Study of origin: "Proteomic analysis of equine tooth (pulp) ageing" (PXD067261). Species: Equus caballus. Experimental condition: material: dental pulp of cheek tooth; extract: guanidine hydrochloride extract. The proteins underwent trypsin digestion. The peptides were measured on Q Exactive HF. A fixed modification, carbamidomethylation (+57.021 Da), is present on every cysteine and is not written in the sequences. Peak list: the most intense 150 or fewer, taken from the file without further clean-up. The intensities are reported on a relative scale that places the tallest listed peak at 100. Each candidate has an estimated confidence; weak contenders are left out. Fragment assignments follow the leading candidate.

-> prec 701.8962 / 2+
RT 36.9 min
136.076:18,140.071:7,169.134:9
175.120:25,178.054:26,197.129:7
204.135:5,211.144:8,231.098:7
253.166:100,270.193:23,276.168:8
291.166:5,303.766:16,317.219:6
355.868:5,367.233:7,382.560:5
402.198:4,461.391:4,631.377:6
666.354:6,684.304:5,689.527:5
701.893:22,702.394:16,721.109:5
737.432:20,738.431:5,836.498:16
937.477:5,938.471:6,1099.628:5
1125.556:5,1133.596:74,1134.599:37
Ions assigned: 175.120 [y1] | 276.168 [y2] | 666.354 [y5] | 937.477 [y8] | 1133.596 [y10] | 270.193 [b2] | 737.432 [b7] | 836.498 [b8] | 253.166 [b2-NH3] | 701.893 [p²⁺] | 169.134 [PV-CO internal] | 197.129 [PV internal] | 136.076 [imm(Y)] | 702.394 [p²⁺ M+1] | 738.431 [b7 M+1] | 1134.599 [y10 M+1]
Top candidate: LRPVAAEVYQTR - confident, 99%
PTMs: none
Precursor mass error: +3.6 ppm
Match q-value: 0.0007
Source protein: Lactotransferrin (LTF, O77811)
Protein's organism: Equus caballus